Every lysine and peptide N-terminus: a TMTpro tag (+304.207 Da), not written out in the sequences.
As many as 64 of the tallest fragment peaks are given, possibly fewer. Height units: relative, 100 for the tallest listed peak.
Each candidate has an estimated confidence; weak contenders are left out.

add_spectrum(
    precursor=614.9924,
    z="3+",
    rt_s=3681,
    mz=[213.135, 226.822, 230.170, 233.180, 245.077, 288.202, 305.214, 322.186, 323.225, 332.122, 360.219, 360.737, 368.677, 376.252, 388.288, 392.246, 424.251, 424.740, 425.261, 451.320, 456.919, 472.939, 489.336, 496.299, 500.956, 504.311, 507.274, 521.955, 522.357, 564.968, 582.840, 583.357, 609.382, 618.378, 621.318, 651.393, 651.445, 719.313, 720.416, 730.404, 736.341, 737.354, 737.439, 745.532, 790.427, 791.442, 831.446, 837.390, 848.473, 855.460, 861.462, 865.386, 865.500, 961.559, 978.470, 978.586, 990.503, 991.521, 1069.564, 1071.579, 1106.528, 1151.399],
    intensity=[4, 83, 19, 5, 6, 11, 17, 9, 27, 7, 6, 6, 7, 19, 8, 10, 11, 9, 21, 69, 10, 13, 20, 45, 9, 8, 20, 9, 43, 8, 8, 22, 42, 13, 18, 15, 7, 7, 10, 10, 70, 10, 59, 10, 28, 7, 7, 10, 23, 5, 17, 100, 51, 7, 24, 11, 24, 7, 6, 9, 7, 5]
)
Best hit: SDNDELQQIAHLR (prob. 99%)
Modified residues: only the fixed ones
Elemental formula: C71[13C]7H128N22[15N]2O27
Precursor mass error: -0.1 ppm
Backbone bonds with an ion: 11 of 12
Precursor neutral mass: 1841.955 Da
Stretches of unproven order: L12-R13
Peaks accounted for: 213.135 y3^2+, 245.077 internal DE, 288.202 y2, 305.214 cleaved tag, 322.186 internal IAH, 392.246 b1, 424.740 y7-NH3^2+, 425.261 y3, 496.299 y4, 507.274 b2, 609.382 y5, 621.318 b3, 719.313 b4-NH3, 720.416 y6-NH3, 736.341 b4, 737.439 y6, 837.390 a5, 848.473 y7-NH3, 865.386 b5, 865.500 y7, 961.559 y8-NH3, 978.470 b6, 978.586 y8, 1106.528 b7

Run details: enzyme=trypsin. The spectra were recorded on Orbitrap Fusion Lumos.